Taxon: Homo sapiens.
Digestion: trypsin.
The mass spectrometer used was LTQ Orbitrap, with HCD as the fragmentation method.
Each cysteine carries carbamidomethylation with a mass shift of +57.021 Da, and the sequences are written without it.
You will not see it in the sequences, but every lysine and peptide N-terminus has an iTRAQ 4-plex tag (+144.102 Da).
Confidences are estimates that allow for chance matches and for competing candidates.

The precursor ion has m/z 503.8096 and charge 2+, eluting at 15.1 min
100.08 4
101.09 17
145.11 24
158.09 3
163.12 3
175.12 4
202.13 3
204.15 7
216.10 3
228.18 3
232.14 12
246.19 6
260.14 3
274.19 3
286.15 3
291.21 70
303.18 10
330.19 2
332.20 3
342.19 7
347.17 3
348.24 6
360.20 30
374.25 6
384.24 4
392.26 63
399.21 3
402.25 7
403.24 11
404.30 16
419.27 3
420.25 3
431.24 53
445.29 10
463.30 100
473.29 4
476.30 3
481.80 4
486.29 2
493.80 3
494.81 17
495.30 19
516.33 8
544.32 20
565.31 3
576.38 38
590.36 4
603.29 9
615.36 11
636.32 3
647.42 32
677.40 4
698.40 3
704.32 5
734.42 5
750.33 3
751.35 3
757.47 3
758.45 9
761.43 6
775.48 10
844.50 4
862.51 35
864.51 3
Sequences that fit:
- SQAIATK (prob. 99%)
Cleavages seen: 6 of 6; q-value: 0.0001; Protein match: Apolipoprotein B-100 (APOB, P04114); Protein positions: 4479-4485; Precursor neutral mass: 1005.605 Da; Order not fixed by the main ion series: none
Ions assigned:
m/z 463.30: y3
m/z 291.21: y1
m/z 392.26: y2
m/z 431.24: b3
m/z 576.38: y4
m/z 647.42: y5
m/z 360.20: b2
m/z 145.11: intact tag
m/z 544.32: b4
m/z 495.30: p-NH3^2
m/z 494.81: p-H2O^2
m/z 232.14: b1
m/z 615.36: b5
m/z 403.24: a3
m/z 445.29: y3-H2O
m/z 775.48: y6
m/z 758.45: y6-NH3
m/z 516.33: a4
m/z 342.19: b2-H2O
m/z 204.15: a1
m/z 374.25: y2-H2O
m/z 332.20: a2
m/z 698.40: b6-H2O
m/z 757.47: y6-H2O
m/z 274.19: y1-NH3